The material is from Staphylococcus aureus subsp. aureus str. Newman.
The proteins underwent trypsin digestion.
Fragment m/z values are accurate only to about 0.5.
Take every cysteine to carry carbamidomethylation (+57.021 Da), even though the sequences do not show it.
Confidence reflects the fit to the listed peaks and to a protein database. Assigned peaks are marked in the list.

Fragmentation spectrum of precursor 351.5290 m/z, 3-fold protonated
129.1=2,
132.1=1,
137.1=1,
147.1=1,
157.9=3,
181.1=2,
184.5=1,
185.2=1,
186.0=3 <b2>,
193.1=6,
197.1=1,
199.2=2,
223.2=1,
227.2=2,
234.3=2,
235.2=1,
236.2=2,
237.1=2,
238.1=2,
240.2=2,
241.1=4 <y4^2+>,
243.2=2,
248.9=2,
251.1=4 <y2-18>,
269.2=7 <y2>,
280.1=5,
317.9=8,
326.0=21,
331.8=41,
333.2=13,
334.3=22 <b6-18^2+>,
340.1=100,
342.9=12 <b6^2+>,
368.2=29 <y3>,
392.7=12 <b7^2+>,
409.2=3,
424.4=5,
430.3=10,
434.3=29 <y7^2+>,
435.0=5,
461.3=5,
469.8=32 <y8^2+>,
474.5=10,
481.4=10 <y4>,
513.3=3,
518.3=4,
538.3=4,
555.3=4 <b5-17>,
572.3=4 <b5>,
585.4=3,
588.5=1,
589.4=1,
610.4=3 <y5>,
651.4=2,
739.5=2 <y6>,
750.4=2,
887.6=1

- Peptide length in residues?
  9 amino acid residues.

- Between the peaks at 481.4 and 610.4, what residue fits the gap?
  gap=129.0; residue=glutamate (E); residue mass=129.0

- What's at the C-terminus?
  Leucine or isoleucine [L/I].

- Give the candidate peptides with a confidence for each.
  NAKEELVHI
Certainty: 0.99